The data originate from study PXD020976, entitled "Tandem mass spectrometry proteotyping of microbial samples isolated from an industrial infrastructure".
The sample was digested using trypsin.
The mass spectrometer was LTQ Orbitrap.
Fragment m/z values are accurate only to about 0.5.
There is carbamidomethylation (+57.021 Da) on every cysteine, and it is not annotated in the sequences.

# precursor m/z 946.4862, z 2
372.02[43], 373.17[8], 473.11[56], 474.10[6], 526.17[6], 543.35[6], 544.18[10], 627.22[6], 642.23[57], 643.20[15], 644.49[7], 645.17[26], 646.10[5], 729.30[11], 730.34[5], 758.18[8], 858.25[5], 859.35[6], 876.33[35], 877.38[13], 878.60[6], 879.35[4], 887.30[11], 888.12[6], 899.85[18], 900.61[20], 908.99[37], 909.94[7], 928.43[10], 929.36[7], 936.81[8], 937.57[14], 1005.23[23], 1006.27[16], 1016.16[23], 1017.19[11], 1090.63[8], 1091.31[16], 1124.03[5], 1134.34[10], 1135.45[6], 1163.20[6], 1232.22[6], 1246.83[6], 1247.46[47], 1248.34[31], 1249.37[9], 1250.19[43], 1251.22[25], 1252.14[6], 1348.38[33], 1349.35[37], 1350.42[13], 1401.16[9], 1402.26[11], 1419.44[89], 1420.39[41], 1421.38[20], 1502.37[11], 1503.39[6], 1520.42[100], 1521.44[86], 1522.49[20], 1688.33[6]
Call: VTDKVVSFEELTATPAQG, confident, 99%
Chemical formula: C83H134N20O30
Calculated monoisotopic mass: 1890.9575 Da
Measured neutral mass: 1890.958 Da
Order not shown by the fragments: V1-V5, P15-Q17
Peak labels:
372.02  y4
473.11  y5
544.18  y6
645.17  y7
758.18  y8
887.30  y9
1016.16  y10
1163.20  y11
1250.19  y12
1349.35  y13
642.23  b6
729.30  b7
876.33  b8
1005.23  b9
1134.34  b10
1247.46  b11
1348.38  b12
1419.44  b13
1520.42  b14
908.99  b17^2
627.22  y7-18
1232.22  y12-18
858.25  b8-18
859.35  b8-17
1402.26  b13-17
1502.37  b14-18
373.17  y4+i
474.10  y5+i
643.20  b6+i
646.10  y7+i
730.34  b7+i
877.38  b8+i
888.12  y9+i
1006.27  b9+i
1017.19  y10+i
1135.45  b10+i
1248.34  b11+i
1251.22  y12+i
1350.42  y13+i
1420.39  b13+i
1521.44  b14+i